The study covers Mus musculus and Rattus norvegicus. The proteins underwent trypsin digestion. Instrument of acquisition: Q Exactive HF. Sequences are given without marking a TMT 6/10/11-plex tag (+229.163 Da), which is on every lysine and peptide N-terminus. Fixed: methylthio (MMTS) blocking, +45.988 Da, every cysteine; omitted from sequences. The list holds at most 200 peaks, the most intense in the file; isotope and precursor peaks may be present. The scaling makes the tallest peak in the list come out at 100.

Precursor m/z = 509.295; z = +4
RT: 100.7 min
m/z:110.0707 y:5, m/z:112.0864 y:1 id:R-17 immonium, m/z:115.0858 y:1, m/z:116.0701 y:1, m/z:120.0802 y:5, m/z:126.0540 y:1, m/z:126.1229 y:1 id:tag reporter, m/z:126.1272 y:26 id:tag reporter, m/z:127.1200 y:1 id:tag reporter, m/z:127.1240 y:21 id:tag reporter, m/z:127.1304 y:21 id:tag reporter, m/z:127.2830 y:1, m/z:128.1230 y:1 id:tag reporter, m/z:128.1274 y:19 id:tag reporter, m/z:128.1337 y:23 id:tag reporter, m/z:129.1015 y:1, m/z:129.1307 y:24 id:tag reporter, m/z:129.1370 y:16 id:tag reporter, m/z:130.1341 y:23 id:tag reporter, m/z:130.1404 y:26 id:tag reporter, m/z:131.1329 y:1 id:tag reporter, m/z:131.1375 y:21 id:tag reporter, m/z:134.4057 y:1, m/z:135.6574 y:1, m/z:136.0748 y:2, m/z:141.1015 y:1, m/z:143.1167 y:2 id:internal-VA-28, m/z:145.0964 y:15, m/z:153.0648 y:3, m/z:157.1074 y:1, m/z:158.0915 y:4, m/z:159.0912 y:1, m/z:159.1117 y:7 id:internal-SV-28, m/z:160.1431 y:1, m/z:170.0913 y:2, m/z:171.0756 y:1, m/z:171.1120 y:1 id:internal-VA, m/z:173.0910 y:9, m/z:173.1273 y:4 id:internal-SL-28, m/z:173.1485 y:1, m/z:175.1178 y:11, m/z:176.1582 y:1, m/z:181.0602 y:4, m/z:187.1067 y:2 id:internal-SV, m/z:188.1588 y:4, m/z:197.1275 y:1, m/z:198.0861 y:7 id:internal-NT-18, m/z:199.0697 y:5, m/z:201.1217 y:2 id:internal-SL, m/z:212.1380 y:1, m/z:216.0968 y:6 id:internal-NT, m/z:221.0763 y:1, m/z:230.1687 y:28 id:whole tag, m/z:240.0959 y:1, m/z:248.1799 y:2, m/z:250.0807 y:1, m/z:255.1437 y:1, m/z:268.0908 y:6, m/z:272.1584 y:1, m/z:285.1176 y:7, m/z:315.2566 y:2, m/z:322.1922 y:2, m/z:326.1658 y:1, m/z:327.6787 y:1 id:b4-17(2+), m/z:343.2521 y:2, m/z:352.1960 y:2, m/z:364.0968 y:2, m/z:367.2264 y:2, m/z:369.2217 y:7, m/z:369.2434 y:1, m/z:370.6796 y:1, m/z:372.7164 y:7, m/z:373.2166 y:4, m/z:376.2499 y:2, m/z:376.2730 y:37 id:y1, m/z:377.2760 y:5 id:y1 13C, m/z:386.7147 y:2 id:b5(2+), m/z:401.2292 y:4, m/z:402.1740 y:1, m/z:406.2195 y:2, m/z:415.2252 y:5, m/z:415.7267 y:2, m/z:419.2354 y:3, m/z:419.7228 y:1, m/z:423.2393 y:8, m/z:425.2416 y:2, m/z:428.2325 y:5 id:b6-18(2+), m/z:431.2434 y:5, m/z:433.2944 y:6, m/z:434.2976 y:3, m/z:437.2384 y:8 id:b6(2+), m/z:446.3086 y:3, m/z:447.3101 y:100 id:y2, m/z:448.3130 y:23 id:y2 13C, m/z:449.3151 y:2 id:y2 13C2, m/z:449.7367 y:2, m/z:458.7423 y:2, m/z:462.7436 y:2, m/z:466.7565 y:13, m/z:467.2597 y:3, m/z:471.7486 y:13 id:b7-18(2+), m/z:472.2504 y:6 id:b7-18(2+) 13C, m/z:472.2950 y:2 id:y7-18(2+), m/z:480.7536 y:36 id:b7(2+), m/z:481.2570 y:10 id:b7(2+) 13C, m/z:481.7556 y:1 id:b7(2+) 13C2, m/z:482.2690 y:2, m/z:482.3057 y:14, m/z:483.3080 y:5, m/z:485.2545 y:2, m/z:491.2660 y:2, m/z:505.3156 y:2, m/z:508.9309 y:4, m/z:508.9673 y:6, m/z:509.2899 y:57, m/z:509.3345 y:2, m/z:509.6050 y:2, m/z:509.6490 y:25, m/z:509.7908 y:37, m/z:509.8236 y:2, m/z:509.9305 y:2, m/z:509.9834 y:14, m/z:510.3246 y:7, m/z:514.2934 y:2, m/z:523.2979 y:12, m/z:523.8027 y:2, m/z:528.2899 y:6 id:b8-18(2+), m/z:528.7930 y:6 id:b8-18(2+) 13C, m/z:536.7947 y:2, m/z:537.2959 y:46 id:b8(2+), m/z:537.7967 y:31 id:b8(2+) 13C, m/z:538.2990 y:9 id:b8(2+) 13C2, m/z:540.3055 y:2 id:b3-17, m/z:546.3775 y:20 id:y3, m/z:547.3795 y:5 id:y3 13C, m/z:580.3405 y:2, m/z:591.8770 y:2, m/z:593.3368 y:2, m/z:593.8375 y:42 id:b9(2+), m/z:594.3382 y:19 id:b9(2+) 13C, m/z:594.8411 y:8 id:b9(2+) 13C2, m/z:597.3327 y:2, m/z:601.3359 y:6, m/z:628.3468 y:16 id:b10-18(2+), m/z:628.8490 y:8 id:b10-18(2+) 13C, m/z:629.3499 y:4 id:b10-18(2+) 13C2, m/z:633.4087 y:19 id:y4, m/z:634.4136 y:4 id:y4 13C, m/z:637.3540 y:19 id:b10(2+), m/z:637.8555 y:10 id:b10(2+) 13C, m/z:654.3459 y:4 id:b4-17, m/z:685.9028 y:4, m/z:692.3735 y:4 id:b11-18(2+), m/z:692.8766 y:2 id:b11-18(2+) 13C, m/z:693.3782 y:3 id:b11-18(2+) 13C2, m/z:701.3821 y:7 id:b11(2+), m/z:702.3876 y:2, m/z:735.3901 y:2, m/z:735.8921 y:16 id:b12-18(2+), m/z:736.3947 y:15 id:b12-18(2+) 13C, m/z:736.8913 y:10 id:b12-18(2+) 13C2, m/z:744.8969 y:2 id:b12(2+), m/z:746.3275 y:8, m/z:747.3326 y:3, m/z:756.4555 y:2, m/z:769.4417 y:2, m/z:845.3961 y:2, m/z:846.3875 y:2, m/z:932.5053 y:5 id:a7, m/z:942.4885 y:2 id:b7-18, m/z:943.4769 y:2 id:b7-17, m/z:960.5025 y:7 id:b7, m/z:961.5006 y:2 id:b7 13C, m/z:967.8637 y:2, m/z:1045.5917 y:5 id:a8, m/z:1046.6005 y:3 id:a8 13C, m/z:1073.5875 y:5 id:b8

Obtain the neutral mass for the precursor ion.
The calculation (m/z − 1.00728) × 4 returns 2033.151 Da.

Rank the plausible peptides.
RGNNTTSLLSQSVAK
Match confidence: 99%

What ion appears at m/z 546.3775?
m/z 546.3775 represents y3, namely the last 3 residues (VAK), charge 1+.

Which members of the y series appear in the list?
y1, y2, y3 and y4.